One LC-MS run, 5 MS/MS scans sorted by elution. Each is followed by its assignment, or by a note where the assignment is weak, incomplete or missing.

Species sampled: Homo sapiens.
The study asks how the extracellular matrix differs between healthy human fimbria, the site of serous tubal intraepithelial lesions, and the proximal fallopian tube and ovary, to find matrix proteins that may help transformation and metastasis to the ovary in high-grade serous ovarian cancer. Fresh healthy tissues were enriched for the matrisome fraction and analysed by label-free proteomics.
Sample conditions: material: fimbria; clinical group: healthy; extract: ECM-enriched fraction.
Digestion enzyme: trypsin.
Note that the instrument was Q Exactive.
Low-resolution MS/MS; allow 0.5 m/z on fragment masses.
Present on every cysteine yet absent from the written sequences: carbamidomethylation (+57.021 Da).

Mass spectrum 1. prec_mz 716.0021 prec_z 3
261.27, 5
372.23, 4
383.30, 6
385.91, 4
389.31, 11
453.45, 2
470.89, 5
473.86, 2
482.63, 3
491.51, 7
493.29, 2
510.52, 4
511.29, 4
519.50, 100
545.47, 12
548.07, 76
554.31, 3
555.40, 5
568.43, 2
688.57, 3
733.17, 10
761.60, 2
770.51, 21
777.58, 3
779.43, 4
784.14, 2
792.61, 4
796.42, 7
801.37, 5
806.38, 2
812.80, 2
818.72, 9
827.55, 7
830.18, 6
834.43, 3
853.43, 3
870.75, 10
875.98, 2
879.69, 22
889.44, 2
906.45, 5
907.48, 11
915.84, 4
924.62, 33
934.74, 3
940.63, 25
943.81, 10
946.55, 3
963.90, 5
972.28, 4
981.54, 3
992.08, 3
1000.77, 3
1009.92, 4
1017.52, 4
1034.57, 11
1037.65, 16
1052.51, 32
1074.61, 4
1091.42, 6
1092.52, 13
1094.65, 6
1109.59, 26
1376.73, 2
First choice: GAP[Oxidation]GPDGNNGAQGPP[Oxidation]GPQGVQGGK (confidence 70%)
Fragment matches: 261.27 is y3 | 389.31 is y4 | 545.47 is y6 | 770.51 is y8 | 385.91 is y8++ | 827.55 is y9 | 940.63 is y10 | 470.89 is y10++ | 1037.65 is y11 | 519.50 is y11++ | 1094.65 is y12 | 548.07 is y12++ | 733.17 is y16++ | 818.72 is y18++ | 875.98 is y19++ | 924.62 is y20++ | 511.29 is b6 | 568.43 is b7 | 796.42 is b9 | 853.43 is b10 | 1052.51 is b12 | 1109.59 is b13 | 555.40 is b13++ | 1376.73 is b16 | 879.69 is b20++ | 943.81 is b21++ | 493.29 is b6-H2O | 779.43 is b9-NH3 | 906.45 is b11-H2O | 907.48 is b11-NH3 | 1034.57 is b12-H2O | 1092.52 is b13-NH3 | 870.75 is b20-H2O++

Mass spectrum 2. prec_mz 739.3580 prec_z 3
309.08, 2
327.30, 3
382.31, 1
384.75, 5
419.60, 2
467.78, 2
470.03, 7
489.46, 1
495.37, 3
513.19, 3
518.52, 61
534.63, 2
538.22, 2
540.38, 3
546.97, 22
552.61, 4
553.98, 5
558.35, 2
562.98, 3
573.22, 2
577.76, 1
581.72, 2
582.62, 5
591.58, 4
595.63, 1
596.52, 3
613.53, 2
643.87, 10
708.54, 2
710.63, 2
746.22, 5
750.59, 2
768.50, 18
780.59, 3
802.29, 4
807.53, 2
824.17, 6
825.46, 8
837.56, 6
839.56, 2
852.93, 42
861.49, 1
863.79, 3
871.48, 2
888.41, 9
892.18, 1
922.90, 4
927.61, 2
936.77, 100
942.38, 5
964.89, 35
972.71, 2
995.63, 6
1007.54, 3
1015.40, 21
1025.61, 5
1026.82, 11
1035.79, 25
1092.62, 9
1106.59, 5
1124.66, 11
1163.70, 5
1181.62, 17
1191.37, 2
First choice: GETGPAGRP[Oxidation]GEVGPP[Oxidation]GPP[Oxidation]GPAGEK (confidence 65%)
Fragment matches: 768.50 is y8 | 384.75 is y8++ | 825.46 is y9 | 518.52 is y11++ | 1092.62 is y12 | 546.97 is y12++ | 596.52 is y13++ | 746.22 is y16++ | 824.17 is y17++ | 888.41 is y19++ | 936.77 is y20++ | 964.89 is y21++ | 643.87 is y21+++ | 1015.40 is y22++ | 839.56 is b9 | 1025.61 is b11 | 1124.66 is b12 | 1181.62 is b13 | 591.58 is b13++ | 1035.79 is b23++ | 540.38 is y6-H2O | 495.37 is b6-H2O | 1007.54 is b11-H2O | 1106.59 is b12-H2O | 1163.70 is b13-H2O | 1026.82 is b23-H2O++

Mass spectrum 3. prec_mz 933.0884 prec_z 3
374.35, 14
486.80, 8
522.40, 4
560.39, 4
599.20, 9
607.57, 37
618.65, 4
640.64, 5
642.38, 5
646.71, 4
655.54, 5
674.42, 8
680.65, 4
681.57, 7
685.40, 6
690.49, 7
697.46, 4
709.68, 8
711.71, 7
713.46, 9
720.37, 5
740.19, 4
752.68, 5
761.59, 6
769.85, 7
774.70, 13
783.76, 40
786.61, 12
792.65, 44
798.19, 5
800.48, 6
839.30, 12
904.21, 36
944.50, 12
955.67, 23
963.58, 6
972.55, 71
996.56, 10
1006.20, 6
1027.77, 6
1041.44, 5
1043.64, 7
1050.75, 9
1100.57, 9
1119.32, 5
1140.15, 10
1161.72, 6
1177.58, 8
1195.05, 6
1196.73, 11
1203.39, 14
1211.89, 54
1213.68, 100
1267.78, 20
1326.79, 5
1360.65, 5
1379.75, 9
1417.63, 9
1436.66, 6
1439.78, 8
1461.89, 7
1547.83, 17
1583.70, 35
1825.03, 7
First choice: unknown

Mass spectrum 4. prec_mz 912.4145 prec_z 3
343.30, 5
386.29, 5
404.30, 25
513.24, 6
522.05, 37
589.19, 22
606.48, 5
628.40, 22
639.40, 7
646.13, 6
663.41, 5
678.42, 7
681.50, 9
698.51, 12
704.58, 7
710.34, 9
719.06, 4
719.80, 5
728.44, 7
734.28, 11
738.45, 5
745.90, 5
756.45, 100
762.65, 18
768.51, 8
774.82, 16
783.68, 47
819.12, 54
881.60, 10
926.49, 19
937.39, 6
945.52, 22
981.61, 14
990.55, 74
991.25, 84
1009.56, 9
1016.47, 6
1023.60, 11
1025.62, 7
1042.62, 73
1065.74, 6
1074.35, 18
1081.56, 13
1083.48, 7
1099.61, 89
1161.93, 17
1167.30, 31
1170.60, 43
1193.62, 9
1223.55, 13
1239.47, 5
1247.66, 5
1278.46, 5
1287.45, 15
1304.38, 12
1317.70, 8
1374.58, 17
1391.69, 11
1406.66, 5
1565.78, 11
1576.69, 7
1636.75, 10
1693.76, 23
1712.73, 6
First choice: GAP[Oxidation]GDRGEP[Oxidation]GPP[Oxidation]GPAGFAGP[Oxidation]P[Oxidation]GADGQP[Oxidation]GAK (confidence 65%); alternatively GAP[Oxidation]GDRGEP[Oxidation]GPPGP[Oxidation]AGFAGP[Oxidation]P[Oxidation]GADGQP[Oxidation]GAK (confidence 10%)
The site of the modification is ambiguous.
Fragment matches, taking the likeliest candidate: 1042.62 is y11 | 522.05 is y11++ | 1099.61 is y12 | 1170.60 is y13 | 1317.70 is y14 | 1374.58 is y15 | 1712.73 is y19 | 990.55 is y22++ | 1083.48 is y24++ | 1161.93 is y25++ | 1247.66 is y27++ | 1304.38 is y28++ | 756.45 is b8 | 926.49 is b10 | 1023.60 is b11 | 1193.62 is b13 | 646.13 is b14++ | 681.50 is b15++ | 1565.78 is b17 | 783.68 is b17++ | 1636.75 is b18 | 819.12 is b18++ | 1693.76 is b19 | 1025.62 is y11-NH3 | 1081.56 is y12-H2O | 981.61 is y22-H2O++ | 738.45 is b8-H2O | 386.29 is a5 | 728.44 is a8

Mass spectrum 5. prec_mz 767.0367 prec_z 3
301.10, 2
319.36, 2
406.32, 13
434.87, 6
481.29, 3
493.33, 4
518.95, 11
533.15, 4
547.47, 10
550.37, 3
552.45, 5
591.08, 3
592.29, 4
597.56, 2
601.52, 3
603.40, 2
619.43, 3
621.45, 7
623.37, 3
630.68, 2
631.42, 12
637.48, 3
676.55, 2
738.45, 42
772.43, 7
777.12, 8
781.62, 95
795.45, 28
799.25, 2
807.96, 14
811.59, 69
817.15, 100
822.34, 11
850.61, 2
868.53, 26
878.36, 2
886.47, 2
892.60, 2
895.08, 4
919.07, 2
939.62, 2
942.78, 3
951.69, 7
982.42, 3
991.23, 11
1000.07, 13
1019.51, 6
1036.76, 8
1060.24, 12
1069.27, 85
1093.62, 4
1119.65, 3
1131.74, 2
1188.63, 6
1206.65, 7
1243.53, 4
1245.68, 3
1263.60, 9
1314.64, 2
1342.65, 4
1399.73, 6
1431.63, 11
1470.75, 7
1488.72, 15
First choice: GEGGPP[Oxidation]GVAGPP[Oxidation]GGSGPAGPP[Oxidation]GP[Oxidation]QGVK (confidence 50%); alternatively GEGGPP[Oxidation]GVAGPP[Oxidation]GGSGPAGP[Oxidation]P[Oxidation]GPQGVK (confidence 15%)
The site of the modification is ambiguous.
Fragment matches, taking the likeliest candidate: 601.52 is y6 | 811.59 is y8 | 406.32 is y8++ | 868.53 is y9 | 434.87 is y9++ | 939.62 is y10 | 1036.76 is y11 | 518.95 is y11++ | 1093.62 is y12 | 547.47 is y12++ | 591.08 is y13++ | 619.43 is y14++ | 781.62 is y18++ | 817.15 is y19++ | 895.08 is y21++ | 951.69 is y22++ | 1000.07 is y23++ | 301.10 is b4 | 738.45 is b9 | 795.45 is b10 | 892.60 is b11 | 1119.65 is b14 | 1206.65 is b15 | 1263.60 is b16 | 1431.63 is b18 | 1488.72 is b19 | 772.43 is y18-H2O++ | 807.96 is y19-H2O++ | 991.23 is y23-H2O++ | 493.33 is b6-H2O | 550.37 is b7-H2O | 1188.63 is b15-H2O | 1245.68 is b16-H2O | 623.37 is b16-H2O++ | 1342.65 is b17-H2O | 1470.75 is b19-H2O